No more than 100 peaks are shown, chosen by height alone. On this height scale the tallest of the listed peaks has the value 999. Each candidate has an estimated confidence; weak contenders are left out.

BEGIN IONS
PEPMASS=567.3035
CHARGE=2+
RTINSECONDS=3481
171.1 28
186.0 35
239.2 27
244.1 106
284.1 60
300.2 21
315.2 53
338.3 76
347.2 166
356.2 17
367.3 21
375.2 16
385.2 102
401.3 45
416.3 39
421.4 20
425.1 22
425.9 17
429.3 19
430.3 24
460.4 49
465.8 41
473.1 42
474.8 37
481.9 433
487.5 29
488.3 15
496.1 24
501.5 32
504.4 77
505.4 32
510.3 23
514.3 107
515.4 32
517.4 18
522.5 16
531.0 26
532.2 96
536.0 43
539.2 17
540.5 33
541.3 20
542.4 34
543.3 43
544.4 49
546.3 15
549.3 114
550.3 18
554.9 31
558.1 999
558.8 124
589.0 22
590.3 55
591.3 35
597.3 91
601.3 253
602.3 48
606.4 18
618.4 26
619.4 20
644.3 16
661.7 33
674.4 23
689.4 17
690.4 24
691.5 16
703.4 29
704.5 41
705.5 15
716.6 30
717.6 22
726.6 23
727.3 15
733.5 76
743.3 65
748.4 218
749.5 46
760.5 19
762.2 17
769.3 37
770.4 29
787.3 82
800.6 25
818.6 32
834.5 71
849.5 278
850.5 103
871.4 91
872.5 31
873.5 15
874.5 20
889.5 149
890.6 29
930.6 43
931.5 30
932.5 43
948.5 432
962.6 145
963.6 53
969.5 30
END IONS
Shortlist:
* [Carbamidomethyl]-GANTC[Carbamidomethyl]IISLK - moderate, 65%
* anything else - very low, 35%
Measured neutral mass: 1132.592 Da
Identified fragments: 300.2 [b3], 347.2 [y3], 401.3 [b4], 460.4 [y4], 543.3 [b5-18], 558.1 [prec-18^2], 674.4 [b6], 733.5 [y6], 769.3 [b7-18], 787.3 [b7], 834.5 [y7], 930.6 [y8-18], 948.5 [y8], 969.5 [b9-18]

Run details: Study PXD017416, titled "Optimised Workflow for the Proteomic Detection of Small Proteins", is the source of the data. The specimen is from Bacillus subtilis subsp. subtilis str. 168. Protease for the digest: trypsin. MS/MS fragmentation: CID. Fragment m/z values are accurate only to about 0.5.